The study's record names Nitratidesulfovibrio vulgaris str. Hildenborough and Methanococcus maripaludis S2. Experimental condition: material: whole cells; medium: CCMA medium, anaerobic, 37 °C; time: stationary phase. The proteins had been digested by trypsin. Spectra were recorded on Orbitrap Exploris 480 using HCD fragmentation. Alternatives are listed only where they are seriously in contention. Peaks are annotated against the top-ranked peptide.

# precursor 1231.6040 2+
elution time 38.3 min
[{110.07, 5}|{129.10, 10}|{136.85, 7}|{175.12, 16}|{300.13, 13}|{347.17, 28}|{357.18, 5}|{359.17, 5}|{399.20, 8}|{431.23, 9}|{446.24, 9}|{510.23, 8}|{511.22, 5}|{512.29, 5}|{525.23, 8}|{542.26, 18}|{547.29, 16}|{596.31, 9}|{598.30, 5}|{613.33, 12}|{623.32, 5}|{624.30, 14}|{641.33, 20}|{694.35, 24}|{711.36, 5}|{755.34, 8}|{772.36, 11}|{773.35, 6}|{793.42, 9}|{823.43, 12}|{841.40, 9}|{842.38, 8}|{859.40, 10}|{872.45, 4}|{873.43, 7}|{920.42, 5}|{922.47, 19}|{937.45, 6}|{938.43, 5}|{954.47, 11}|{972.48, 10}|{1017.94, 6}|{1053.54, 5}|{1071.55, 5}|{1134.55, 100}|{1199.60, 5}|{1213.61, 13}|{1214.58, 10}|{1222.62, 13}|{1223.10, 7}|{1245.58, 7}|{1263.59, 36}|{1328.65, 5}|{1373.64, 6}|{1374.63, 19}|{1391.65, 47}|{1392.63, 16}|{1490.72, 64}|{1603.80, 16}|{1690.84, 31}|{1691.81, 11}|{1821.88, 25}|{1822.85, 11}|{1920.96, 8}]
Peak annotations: 175.12: y1 +R; 347.17: y3 +GD; 446.24: y4 +V; 547.29: y5 +T; 694.35: y6 +F; 793.42: y7 +V; 922.47: y8 +E; 1134.55: y10 +PD; 1263.59: y11 +E; 1391.65: y12 +Q; 1490.72: y13 +V; 1603.80: y14 +I; 1690.84: y15 +S; 1821.88: y16 +M; 1920.96: y17 +V; 357.18: b3 +LEN; 542.26: b5 +GQ; 641.33: b6 +V; 772.36: b7 +M; 859.40: b8 +S; 972.48: b9 +I; 1071.55: b10 +V; 1199.60: b11 +Q; 1328.65: b12 +E; 1245.58: y11-18; 1373.64: y12-18; 1374.63: y12-17; 525.23: b5-17; 623.32: b6-18; 624.30: b6-17; 755.34: b7-17; 841.40: b8-18; 842.38: b8-17; 954.47: b9-18; 1053.54: b10-18; 613.33: a6; 300.13: int(NGQ); 359.17: int(QVM); 399.20: int(NGQV)
Best match: LENGQVMSIVQEPDEVFTVGDR (confidence 0.99)
Modifications: none
Chemical formula: C105H168N28O38S
Theoretical neutral mass: 2461.1795 Da
Error: +5.7 ppm
Intensity explained: 77%
Source protein: Lipoprotein, putative (DVU_2428, Q729C3)
Residues: 116-137
Taxon: Nitratidesulfovibrio vulgaris
Order not shown by the fragments: L1-N3, G4-Q5, P13-D14, G20-D21